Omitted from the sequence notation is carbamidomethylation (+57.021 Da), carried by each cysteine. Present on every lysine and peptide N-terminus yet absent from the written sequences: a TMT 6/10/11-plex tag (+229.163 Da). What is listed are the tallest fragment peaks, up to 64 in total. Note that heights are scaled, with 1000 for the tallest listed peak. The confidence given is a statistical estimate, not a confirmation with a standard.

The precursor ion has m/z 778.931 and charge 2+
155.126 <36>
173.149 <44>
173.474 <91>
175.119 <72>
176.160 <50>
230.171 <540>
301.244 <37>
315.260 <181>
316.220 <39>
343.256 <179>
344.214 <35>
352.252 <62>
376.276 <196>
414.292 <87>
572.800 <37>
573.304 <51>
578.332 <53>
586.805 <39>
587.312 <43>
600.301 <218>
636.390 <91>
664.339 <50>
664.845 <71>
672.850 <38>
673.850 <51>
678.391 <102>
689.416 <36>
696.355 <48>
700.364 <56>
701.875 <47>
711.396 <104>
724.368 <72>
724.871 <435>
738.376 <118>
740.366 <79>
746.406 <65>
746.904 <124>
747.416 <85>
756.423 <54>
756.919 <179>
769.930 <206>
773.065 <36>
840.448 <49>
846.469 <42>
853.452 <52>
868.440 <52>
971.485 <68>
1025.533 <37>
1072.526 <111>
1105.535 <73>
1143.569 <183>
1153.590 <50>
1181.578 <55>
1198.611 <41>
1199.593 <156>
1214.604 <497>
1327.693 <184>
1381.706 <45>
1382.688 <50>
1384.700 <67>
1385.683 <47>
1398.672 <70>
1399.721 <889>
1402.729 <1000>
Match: IAATMENAQK plus a sodium ion in place of a proton (+21.982 Da), site not determined
Match confidence: 0.90
Source protein: Maltose/maltodextrin-binding periplasmic protein (malE, P0AEX9); Position in protein: 343-352; Observed mass: 1555.847 Da
Matched peaks: y(1) 376.276; y(4) 689.416; y(5) 840.448; y(6) 971.485; y(7) 1072.526; y(8) 1143.569; y(9) 1214.604; b(1) 343.256; b(2) 414.292; b(6) 868.440; b(9) 1181.578; a(1) 315.260; a(9) 1153.590; precursor-H2O++ 769.930; tag ion 230.171

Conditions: Sample organism: Chlamydomonas reinhardtii. Recorded for this sample: material: extracellular vesicles from culture medium. Proteolytic enzyme: trypsin. MS/MS on Orbitrap Fusion, fragmentation by HCD.